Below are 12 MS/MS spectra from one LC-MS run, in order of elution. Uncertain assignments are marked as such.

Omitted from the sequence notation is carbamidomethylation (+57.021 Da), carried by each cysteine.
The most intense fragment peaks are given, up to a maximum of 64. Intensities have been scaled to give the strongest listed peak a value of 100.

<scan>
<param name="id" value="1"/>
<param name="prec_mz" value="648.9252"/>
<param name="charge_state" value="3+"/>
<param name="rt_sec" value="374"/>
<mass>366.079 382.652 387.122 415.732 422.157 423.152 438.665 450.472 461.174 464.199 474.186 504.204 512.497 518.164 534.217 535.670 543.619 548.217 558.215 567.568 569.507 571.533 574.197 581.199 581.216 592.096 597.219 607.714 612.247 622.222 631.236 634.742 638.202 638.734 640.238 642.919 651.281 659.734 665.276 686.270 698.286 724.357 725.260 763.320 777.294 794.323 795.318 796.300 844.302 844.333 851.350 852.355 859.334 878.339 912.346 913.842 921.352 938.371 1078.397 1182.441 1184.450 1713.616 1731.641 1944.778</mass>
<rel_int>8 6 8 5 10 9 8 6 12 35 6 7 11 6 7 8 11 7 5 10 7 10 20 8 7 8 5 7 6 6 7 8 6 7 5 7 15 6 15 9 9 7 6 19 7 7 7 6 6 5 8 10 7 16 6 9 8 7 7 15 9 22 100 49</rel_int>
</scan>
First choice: NVPHGCEGSEDNGQSDDK (strong)
Theoretical neutral mass: 1943.7552 Da
Backbone bonds with an ion: 8 of 17
Protein: Zinc-regulated transporter 3 (ZRT3, P34240)
Protein positions: 225-242
Ions assigned:
461.174	b9-NH3++
464.199	y4
504.204	y9++
534.217	b10++
581.216	internal PHGCE
640.238	b12-NH3++
642.919	precursor-H2O+++
665.276	b6
763.320	y7
777.294	b7-NH3
794.323	b7
851.350	b8
878.339	y8
921.352	b9-NH3
938.371	b9
1182.441	b11
1713.616	y16-H2O
1731.641	y16

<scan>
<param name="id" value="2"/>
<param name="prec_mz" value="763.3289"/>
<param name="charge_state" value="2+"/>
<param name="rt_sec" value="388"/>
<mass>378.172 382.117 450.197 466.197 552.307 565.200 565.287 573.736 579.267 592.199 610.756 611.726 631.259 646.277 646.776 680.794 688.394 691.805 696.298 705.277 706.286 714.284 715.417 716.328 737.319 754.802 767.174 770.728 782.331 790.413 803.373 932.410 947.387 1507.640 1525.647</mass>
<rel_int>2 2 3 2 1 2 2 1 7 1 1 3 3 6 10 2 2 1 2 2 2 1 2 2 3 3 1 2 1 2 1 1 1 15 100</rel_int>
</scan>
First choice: FSAGSGSESHTESSR (very strong)
Theoretical neutral mass: 1524.6441 Da
Backbone bonds with an ion: 7 of 14
Protein: Peroxisomal membrane protein PEX25 (PEX25, Q02969)
Protein positions: 43-57
Ions assigned:
450.197	b5
573.736	y11-NH3++
579.267	y5
610.756	y12++
646.277	y13++
680.794	y14-H2O++
705.277	b8-H2O
716.328	y6
754.802	precursor-NH3++
803.373	y7
932.410	y8
947.387	b10
1525.647	precursor

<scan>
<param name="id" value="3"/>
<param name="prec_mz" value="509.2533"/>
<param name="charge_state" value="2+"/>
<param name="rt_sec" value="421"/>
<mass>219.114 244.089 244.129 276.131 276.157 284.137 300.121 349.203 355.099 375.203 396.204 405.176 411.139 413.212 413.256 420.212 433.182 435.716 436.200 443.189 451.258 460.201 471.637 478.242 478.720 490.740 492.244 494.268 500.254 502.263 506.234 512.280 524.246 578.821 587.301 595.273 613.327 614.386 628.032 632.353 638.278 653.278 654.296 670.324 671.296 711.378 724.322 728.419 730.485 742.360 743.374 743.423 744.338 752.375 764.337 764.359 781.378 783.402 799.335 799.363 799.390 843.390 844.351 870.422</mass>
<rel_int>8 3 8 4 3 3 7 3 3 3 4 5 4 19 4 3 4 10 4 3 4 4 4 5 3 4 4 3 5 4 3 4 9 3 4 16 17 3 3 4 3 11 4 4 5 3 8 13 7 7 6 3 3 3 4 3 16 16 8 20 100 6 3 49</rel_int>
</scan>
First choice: FAGETVHEK (very strong)
Theoretical neutral mass: 1016.4927 Da
Backbone bonds with an ion: 8 of 8
Protein: SWR1-complex protein 5 (SWC5, P38326)
Protein positions: 160-168
Ions assigned:
219.114	b2
276.131	b3
276.157	y2
405.176	b4
413.212	y3
435.716	y8++
436.200	b8++
494.268	y4-H2O
500.254	precursor-H2O++
506.234	b5
512.280	y4
613.327	y5
742.360	b7
781.378	y7-H2O
799.390	y7
870.422	y8

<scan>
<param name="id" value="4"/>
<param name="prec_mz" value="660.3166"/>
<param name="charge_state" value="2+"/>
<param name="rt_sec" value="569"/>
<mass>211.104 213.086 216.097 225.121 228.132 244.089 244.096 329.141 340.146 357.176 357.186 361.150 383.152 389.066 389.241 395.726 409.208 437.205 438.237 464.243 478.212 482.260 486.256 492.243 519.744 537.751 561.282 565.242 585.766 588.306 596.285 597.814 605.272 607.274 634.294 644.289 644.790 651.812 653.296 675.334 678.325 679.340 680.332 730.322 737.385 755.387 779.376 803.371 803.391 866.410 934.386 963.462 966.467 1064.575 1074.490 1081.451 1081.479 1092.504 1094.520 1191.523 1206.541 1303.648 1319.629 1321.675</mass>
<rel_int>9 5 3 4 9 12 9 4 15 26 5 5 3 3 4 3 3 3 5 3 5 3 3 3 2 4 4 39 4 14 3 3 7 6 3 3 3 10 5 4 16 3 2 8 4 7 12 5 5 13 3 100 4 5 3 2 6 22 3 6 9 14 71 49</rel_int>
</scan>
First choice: LNEPSTISEDSK (very strong)
Theoretical neutral mass: 1318.6252 Da
Backbone bonds with an ion: 8 of 11
Protein: Transcriptional regulatory protein RCO1 (RCO1, Q04779)
Protein positions: 96-107
Ions assigned:
211.104	b2-NH3
216.097	internal NE-CO
228.132	b2
244.089	internal NE
340.146	b3-NH3
357.176	b3
437.205	b4-NH3
478.212	y4
486.256	internal PSTIS
537.751	y10-H2O++
565.242	y5
651.812	precursor-NH3++
678.325	y6
737.385	b7-H2O
755.387	b7
779.376	y7
866.410	y8
963.462	y9
1074.490	y10-H2O
1092.504	y10
1206.541	y11
1319.629	precursor

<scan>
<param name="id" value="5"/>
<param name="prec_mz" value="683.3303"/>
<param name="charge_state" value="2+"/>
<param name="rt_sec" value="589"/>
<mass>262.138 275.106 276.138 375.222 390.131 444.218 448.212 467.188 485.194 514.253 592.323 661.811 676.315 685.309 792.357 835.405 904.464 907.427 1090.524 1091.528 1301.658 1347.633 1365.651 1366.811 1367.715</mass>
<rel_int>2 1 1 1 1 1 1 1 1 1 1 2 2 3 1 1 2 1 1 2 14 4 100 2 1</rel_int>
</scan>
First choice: KM(+15.99)DAIEEASLDK (strong)
Theoretical neutral mass: 1364.6493 Da
Backbone bonds with an ion: 4 of 11
Protein: Syntaxin PEP12 (PEP12, P32854)
Protein positions: 95-106
Ions assigned:
262.138	y2
276.138	b2
375.222	y3
444.218	y8-NH3++
904.464	y8
1090.524	y10
1091.528	y10 isotope
1365.651	precursor

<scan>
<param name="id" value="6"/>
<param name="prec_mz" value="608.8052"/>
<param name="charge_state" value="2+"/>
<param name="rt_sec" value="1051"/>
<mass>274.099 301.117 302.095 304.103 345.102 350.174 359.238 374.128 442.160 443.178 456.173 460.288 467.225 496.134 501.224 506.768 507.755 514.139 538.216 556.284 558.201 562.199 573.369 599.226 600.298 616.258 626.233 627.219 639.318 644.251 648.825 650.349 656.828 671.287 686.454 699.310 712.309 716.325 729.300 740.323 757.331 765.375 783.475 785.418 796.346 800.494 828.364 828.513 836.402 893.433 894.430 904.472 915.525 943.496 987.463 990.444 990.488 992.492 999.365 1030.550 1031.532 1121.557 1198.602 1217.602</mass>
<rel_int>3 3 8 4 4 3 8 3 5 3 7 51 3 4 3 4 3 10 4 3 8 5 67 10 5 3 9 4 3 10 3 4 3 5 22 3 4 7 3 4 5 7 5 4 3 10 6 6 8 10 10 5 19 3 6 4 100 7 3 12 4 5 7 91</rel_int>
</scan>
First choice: DADDNLITAIR (strong)
Theoretical neutral mass: 1215.6095 Da
Backbone bonds with an ion: 7 of 10
Protein: Protein OPY2 (OPY2, Q06810)
Protein positions: 262-272
Ions assigned:
274.099	a3
302.095	b3
345.102	internal DDN
359.238	y3
460.288	y4
506.768	y9-H2O++
514.139	b5-NH3
573.369	y5
600.298	precursor-NH3++
616.258	a6
626.233	b6-H2O
627.219	b6-NH3
644.251	b6
686.454	y6
757.331	b7
783.475	y7-NH3
800.494	y7
915.525	y8
1030.550	y9
Probable second peptide in the scan: GGLPGADDLFQK (2+, m/z 609.31): y5 650.349, y6 765.375, y8 893.433, y9 990.488

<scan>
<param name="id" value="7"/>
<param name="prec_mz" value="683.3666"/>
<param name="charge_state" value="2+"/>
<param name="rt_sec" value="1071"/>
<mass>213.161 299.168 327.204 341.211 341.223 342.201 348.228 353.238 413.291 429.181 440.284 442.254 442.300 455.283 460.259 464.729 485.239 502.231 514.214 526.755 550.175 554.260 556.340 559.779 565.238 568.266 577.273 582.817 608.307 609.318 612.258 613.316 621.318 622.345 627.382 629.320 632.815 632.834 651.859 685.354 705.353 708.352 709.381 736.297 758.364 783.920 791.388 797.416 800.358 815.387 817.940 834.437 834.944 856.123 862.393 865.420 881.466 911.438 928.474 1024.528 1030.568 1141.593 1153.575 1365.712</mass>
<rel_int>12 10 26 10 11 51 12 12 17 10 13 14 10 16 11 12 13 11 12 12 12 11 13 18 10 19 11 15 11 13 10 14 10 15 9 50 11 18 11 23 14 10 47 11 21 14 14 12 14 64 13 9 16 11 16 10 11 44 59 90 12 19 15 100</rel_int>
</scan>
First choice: LVEIDSSFQSLK (strong)
Theoretical neutral mass: 1364.7187 Da
Backbone bonds with an ion: 5 of 11
Protein: Ribosome biogenesis protein NSA1 (NSA1, P53136)
Protein positions: 216-227
Ions assigned:
213.161	b2
342.201	b3
455.283	b4
622.345	y5
709.381	y6
911.438	y8
1024.528	y9
1153.575	y10
1365.712	precursor

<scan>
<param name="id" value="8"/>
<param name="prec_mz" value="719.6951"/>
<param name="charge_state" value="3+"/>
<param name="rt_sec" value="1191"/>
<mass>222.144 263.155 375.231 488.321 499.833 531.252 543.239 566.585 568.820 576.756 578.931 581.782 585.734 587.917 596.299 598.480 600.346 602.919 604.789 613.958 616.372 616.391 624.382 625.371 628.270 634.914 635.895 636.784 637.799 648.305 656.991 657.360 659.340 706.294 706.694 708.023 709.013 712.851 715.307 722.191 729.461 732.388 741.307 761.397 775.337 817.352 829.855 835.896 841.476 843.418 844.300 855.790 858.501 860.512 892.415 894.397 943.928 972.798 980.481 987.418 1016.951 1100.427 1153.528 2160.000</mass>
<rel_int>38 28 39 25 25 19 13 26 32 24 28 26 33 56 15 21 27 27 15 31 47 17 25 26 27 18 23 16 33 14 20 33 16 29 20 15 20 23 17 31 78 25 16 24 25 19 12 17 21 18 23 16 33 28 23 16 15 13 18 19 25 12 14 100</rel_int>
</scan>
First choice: IINAHVDDCNFELQLLSR (strong)
Theoretical neutral mass: 2156.0684 Da
Backbone bonds with an ion: 6 of 17
Protein: Vacuole transporter chaperone complex subunit 5 (VTC5, P38966)
Protein positions: 107-124
Ions assigned:
375.231	y3
488.321	y4
576.756	b10++
616.372	y5
706.294	b12-NH3++
729.461	y6
841.476	y7-NH3
858.501	y7

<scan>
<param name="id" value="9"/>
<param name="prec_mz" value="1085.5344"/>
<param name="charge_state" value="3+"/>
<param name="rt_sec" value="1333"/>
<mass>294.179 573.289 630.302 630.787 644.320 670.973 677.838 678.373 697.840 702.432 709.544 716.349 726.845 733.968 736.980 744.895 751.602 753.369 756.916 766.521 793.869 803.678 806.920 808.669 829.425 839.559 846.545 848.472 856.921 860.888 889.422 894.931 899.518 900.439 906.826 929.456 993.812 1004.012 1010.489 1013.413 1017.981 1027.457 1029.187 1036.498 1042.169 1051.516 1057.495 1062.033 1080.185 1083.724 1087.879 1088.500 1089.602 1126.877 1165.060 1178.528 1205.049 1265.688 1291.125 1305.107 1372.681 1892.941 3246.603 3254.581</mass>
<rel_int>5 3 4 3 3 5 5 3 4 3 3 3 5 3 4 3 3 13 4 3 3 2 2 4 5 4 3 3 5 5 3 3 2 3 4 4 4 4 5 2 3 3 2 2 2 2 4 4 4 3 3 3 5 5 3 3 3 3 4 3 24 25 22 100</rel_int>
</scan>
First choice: INQYESESDLDRQTQLNMLQGLESTITK (weak)
Ions assigned:
678.373	y6
848.472	y8
1017.981	b17++
1089.602	y10
3254.581	precursor

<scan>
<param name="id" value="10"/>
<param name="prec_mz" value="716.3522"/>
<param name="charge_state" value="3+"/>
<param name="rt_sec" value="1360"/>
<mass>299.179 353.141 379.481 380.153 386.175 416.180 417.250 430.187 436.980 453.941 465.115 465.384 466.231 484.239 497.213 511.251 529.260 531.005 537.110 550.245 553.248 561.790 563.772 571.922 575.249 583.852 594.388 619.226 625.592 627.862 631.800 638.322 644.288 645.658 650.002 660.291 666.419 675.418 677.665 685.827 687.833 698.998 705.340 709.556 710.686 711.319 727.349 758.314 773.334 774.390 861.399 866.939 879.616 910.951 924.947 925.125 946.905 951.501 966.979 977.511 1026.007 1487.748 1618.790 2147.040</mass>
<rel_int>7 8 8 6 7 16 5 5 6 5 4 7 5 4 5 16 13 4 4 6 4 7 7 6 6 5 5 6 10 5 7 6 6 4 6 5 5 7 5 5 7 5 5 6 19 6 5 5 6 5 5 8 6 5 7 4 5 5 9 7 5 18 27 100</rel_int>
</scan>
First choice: VDNSIMLLISHMDQSSASAK (strong)
Theoretical neutral mass: 2146.0398 Da
Backbone bonds with an ion: 5 of 19
Protein: E3 ubiquitin-protein ligase PEP5 (PEP5, P12868)
Protein positions: 747-766
Ions assigned:
416.180	b4
511.251	b5-H2O
529.260	b5
660.291	b6
687.833	y13++
710.686	precursor-NH3+++
966.979	y18++
1487.748	y14
1618.790	y15
2147.040	precursor

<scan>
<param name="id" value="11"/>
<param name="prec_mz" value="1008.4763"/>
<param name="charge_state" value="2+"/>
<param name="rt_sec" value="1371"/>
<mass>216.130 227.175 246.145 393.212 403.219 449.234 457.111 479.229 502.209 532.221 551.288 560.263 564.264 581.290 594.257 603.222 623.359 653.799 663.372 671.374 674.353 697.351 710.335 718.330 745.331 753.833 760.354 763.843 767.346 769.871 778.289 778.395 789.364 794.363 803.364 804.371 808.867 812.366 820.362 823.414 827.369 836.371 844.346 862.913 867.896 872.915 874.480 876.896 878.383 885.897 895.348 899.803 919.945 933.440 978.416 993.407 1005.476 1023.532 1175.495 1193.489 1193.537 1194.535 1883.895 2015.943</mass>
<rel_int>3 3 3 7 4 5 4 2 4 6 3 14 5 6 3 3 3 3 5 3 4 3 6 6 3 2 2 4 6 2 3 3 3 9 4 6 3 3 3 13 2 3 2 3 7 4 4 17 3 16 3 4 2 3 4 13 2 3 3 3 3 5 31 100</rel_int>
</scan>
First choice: SKFDDDEGVSIIESTFIN (strong)
Theoretical neutral mass: 2014.9371 Da
Backbone bonds with an ion: 7 of 17
Protein: Uncharacterized SVF1-like protein YLR225C (YLR225C, Q05948)
Protein positions: 390-407
Ions assigned:
246.145	y2
393.212	y3
449.234	internal STFI
532.221	b10-NH3++
564.264	y5-NH3
581.290	y5
653.799	b12++
710.335	y6
718.330	b13++
803.364	b15-H2O++
812.366	b15++
823.414	y7
876.896	b16-H2O++
885.897	b16++
933.440	b17-H2O++
993.407	b9
1023.532	y9
1193.537	b11
1883.895	b17
2015.943	precursor

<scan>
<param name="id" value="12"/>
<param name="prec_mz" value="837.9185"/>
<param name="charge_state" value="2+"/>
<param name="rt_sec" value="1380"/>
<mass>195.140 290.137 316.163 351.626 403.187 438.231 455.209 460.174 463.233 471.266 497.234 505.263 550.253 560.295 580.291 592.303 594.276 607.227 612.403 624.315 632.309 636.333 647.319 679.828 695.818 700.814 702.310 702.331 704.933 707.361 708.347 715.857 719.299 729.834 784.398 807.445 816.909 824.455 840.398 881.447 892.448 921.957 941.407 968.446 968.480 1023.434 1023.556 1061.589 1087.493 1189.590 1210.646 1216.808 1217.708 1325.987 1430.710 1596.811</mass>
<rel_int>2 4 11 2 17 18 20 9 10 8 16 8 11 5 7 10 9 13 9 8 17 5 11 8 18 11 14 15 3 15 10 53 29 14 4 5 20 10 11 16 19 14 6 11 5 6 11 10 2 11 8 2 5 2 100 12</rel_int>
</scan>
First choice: IMPFAFSPQFAYQK (strong)
Theoretical neutral mass: 1673.8276 Da
Backbone bonds with an ion: 6 of 13
Protein: Protein FMP27, mitochondrial (FMP27, Q06179)
Protein positions: 1819-1832
Ions assigned:
316.163	internal PFA
438.231	y3
463.233	internal PFAF
560.295	b5
647.319	internal PFAFSP
707.361	b6
715.857	y12++
784.398	y6
881.447	y7
968.480	y8
1430.710	y12

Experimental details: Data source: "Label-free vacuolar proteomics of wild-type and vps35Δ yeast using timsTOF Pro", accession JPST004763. Sample source (organism): Saccharomyces cerevisiae. Sample details: strain: BY4741; material: isolated vacuoles; genotype: vps35 deletion; time: stationary phase. The sample was digested using trypsin. Measured on timsTOF Pro.